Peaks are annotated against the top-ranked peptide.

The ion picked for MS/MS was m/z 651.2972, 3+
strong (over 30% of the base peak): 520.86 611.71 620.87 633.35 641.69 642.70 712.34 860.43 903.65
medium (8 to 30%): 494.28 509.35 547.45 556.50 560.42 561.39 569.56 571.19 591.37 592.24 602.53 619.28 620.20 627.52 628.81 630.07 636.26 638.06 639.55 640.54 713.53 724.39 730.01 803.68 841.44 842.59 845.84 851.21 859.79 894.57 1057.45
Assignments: 494.28: y4, 712.34: y6, 841.44: y7, 520.86: b10++, 556.50: b11++, 620.87: b12++, 730.01: b14++, 803.68: b15++, 859.79: b16++, 903.65: b17++, 547.45: b5-H2O or b11-H2O++, 894.57: b17-H2O++ or y8-H2O, 713.53: y6 iso1, 842.59: y7 iso1
Likeliest peptide: LVNHTSASDDAEAM[Oxidation]M[Oxidation]ISK (90%)
Modified residues: oxidation on M14 and oxidation on M15 | Elemental formula: C78H130N22O32S2 | Calculated mass: 1950.8663 Da | Matched intensity: 36% | Bond coverage: 7 of 17 | Measured neutral mass: 1950.870 Da | Residues the ladder does not order: L1-D10, A13-M14

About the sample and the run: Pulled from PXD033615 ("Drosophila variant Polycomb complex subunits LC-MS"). Source species: Drosophila melanogaster. Sample conditions: material: embryo nuclear extract; time: 12 to 24 h embryos; treatment: bait Jarid2; genotype: BioTAP-tagged transgenic line; method: BioTAP-XL affinity purification. Enzyme: trypsin. Tandem mass spectra were obtained by CID. Expect fragment mass errors of up to 0.5 m/z.